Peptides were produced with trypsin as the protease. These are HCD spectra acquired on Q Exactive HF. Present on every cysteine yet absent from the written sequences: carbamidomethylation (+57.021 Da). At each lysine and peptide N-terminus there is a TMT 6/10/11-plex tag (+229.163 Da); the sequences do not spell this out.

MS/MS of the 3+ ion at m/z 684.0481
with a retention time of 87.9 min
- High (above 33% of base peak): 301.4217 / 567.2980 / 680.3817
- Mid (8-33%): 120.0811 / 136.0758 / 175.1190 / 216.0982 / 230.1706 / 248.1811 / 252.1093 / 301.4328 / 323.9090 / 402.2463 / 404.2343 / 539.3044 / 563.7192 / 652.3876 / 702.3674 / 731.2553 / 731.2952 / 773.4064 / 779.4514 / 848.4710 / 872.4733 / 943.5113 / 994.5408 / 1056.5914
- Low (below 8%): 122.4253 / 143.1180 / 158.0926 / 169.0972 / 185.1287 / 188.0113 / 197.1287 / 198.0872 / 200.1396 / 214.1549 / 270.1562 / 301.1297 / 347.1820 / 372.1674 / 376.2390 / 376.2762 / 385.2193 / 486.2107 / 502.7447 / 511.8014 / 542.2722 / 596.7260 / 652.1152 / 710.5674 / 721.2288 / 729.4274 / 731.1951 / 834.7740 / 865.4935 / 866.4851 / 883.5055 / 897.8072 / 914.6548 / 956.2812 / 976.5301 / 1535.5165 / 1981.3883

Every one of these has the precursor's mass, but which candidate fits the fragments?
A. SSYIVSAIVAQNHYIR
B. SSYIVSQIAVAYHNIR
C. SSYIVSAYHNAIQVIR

The answer is SSYIVSQIAVAYHNIR, option B.

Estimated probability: 0.99
Ions assigned: 136.0758 -> Imm-Y, 158.0926 -> y1-NH3, 175.1190 -> y1, 185.1287 -> internal IA, 198.0872 -> internal SQ-H2O, 216.0982 -> internal SQ, 230.1706 -> cleaved tag, 252.1093 -> internal HN, 270.1562 -> y4²⁺, 301.1297 -> internal YH, 372.1674 -> internal AYH, 376.2390 -> a2, 385.2193 -> y3-NH3, 402.2463 -> y3, 404.2343 -> b2, 486.2107 -> internal AYHN, 539.3044 -> y4, 567.2980 -> b3, 652.3876 -> a4, 680.3817 -> b4, 702.3674 -> y5, 773.4064 -> y6, 779.4514 -> b5, 848.4710 -> b6-H2O, 866.4851 -> b6, 872.4733 -> y7, 943.5113 -> y8, 976.5301 -> b7-H2O, 994.5408 -> b7, 1056.5914 -> y9